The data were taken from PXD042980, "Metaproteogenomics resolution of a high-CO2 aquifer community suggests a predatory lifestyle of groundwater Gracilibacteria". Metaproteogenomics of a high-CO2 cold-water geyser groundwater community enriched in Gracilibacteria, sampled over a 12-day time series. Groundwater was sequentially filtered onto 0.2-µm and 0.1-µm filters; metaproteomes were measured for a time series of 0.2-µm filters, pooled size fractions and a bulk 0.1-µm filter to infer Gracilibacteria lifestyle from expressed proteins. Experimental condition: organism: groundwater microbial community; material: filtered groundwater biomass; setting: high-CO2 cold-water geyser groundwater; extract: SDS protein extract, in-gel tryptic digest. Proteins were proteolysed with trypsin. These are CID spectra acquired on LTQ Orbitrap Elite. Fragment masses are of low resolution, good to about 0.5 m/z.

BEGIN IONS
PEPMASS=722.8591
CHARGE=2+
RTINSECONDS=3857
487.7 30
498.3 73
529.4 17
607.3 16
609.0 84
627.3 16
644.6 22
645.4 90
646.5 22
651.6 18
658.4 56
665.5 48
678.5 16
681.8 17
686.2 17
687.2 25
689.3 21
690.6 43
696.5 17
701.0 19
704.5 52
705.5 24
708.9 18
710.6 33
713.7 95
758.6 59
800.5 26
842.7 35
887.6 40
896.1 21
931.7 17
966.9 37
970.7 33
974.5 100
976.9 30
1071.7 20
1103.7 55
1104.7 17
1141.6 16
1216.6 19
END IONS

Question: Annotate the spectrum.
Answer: 498.3 [y4] | 645.4 [y5 +F] | 758.6 [y6 +L] | 887.6 [y7 +E] | 974.5 [y8 +S] | 487.7 [y8^2+] | 1103.7 [y9 +E] | 1216.6 [y10 +L] | 609.0 [y10^2+] | 665.5 [y11^2+ +L] | 687.2 [b6] | 800.5 [b7 +L] | 1141.6 [b10 +FGH] | 627.3 [y5-18] | 713.7 [precursor-18^2+] | 646.5 [y5 M+1] | 1104.7 [y9 M+1]

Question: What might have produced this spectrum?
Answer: DLLESELFGHER (confident)

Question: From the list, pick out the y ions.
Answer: y4, y5, y6, y7, y8, y9, y10 and y11.